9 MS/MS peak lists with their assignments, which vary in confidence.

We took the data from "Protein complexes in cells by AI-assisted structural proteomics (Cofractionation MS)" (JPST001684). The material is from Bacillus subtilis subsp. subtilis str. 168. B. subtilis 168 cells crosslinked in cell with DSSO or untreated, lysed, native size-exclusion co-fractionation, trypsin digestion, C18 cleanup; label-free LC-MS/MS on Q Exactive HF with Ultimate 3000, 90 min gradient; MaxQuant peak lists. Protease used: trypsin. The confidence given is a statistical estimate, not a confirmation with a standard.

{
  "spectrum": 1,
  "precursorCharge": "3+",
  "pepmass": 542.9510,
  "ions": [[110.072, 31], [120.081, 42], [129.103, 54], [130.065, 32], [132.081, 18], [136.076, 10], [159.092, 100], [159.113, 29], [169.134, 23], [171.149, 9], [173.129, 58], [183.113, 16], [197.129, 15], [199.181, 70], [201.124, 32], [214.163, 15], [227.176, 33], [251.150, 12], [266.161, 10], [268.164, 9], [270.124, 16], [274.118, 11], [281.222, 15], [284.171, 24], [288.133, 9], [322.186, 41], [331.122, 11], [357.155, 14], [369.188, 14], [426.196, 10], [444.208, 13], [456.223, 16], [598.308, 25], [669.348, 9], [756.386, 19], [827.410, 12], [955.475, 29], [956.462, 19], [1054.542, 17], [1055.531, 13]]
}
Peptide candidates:
- VSWTVVGAASAGWAHK: 0.90
Theoretical neutral mass: 1625.8314 Da
Observed mass: 1625.831 Da
Ions assigned: 110.072 [imm. H] | 129.103 [y1-H2O] | 159.092 [imm. W] | 159.113 [a2] | 266.161 [y2-H2O] | 284.171 [y2] | 456.223 [b4-H2O] | 598.308 [y5] | 669.348 [y6] | 827.410 [y8] | 955.475 [y10] | 1054.542 [y11]

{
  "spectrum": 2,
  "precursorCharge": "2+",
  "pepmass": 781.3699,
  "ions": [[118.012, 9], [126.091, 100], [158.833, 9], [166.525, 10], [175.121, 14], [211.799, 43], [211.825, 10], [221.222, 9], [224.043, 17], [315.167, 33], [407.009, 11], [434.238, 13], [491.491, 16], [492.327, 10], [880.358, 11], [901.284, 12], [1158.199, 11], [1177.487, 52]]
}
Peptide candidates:
- LGITPEASDEDGTTR: 0.90
Theoretical neutral mass: 1560.7267 Da
Observed mass: 1560.725 Da
Ions assigned: 175.121 [y1] | 434.238 [y4] | 880.358 [y8] | 1177.487 [y11]

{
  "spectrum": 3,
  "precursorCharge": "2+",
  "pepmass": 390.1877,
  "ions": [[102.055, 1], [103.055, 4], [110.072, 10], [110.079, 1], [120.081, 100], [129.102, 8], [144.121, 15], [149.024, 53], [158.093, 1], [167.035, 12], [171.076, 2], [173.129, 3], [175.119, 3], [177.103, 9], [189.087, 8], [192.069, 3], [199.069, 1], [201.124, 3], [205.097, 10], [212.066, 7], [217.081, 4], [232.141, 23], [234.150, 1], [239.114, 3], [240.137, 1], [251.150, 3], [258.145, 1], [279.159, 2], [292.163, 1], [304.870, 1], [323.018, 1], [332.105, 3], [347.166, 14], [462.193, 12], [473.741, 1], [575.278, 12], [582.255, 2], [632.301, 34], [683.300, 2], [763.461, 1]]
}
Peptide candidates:
- FGLDDGR: 0.95
Theoretical neutral mass: 778.3610 Da
Observed mass: 778.361 Da
Ions assigned: 120.081 [imm. F] | 158.093 [y1-NH3] | 175.119 [y1] | 177.103 [a2] | 205.097 [b2] | 232.141 [y2] | 347.166 [y3] | 462.193 [y4] | 575.278 [y5] | 632.301 [y6]

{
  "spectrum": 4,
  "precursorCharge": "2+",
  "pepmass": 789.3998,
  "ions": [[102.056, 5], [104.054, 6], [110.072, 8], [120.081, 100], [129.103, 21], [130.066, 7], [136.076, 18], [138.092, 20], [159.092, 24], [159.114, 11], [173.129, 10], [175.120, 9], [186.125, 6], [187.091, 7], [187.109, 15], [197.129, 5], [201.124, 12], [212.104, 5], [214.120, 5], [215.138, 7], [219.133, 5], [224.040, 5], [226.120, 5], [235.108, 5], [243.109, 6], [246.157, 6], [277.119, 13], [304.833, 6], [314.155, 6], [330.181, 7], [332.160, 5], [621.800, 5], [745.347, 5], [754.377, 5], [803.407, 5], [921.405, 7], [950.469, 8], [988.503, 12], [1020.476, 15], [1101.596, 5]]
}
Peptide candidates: not identified
Observed mass: 1576.785 Da

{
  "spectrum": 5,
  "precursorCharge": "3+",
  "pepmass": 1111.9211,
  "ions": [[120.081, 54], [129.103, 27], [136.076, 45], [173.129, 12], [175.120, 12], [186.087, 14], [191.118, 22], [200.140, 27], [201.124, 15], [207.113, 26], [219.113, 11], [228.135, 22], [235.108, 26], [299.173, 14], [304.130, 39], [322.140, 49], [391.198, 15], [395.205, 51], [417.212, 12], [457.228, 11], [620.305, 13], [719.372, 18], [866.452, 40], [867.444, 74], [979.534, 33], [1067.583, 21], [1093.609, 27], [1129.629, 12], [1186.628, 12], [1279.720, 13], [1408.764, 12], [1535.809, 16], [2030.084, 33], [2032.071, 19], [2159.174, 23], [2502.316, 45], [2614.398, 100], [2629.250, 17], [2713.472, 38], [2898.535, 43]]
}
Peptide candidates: no reliable match
Observed mass: 3332.741 Da

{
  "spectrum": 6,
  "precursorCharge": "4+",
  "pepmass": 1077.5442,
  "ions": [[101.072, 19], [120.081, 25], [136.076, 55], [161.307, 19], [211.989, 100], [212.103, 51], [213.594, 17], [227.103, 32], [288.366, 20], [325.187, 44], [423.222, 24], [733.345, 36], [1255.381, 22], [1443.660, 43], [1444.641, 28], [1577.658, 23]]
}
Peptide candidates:
- AFQGTMLAHTDGNVPNLIVNIPELNAYTFGYLVYFFEK: 0.60
Observed mass: 4306.148 Da
Ions assigned: 101.072 [imm. Q] | 120.081 [imm. F] | 136.076 [imm. Y] | 325.187 [PNL internal] | 423.222 [y3] | 733.345 [y5] | 1443.660 [b14]

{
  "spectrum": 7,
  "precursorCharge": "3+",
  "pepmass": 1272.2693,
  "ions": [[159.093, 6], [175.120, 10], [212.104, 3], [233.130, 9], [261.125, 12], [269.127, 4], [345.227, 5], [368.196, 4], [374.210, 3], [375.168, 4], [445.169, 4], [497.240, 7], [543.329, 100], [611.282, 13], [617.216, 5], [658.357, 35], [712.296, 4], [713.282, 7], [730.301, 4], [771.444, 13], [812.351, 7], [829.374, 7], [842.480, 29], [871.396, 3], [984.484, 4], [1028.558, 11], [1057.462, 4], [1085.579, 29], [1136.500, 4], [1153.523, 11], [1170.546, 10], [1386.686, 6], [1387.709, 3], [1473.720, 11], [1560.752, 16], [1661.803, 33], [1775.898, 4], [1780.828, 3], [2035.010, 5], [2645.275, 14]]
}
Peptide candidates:
- NDNTGDIVNGGLPNGVENPYITSSDWGWAIDPTGLR: 0.99
Theoretical neutral mass: 3813.7871 Da
Observed mass: 3813.786 Da
Ions assigned: 159.093 [imm. W] | 175.120 [y1] | 212.104 [PN internal] | 233.130 [PY-CO internal] | 261.125 [PY internal] | 269.127 [PNG internal] | 345.227 [y3] | 368.196 [PNGV internal] | 374.210 [PYI internal] | 375.168 [NPY internal] | 445.169 [b4] | 497.240 [PNGVE internal] | 543.329 [y5] | 611.282 [PNGVEN internal] | 617.216 [b6] | 658.357 [y6] | 712.296 [b7-H2O] | 713.282 [b7-NH3] | 730.301 [b7] | 771.444 [y7] | 812.351 [b8-NH3] | 829.374 [b8] | 842.480 [y8] | 1028.558 [y9] | 1057.462 [b11] | 1085.579 [y10] | 1153.523 [b12-NH3] | 1170.546 [b12] | 1386.686 [y12] | 1473.720 [y13] | 1560.752 [y14] | 1661.803 [y15] | 1780.828 [b18] | 2035.010 [y18] | 2645.275 [y24]

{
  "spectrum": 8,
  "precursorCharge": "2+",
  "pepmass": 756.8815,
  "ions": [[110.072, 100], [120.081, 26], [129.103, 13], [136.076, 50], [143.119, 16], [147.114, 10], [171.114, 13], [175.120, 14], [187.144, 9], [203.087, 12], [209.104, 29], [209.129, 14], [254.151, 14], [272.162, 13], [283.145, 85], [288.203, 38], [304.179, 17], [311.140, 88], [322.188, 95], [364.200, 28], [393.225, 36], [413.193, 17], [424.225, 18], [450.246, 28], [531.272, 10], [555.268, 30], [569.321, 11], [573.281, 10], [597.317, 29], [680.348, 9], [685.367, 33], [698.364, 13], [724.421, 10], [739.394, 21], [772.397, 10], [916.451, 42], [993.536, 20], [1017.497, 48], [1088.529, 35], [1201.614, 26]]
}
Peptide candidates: no peptide assigned
Observed mass: 1511.748 Da

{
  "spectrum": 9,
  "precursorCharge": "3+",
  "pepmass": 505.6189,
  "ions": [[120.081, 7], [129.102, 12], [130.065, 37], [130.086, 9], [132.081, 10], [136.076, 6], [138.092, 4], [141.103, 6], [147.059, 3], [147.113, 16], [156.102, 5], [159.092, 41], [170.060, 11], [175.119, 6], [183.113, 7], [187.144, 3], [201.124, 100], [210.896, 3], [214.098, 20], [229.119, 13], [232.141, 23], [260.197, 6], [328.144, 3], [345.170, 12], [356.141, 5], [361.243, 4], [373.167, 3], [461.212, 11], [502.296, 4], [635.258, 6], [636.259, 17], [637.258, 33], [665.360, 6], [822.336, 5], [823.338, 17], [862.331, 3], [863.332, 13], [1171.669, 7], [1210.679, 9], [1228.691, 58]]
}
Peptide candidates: unassigned
Observed mass: 1513.835 Da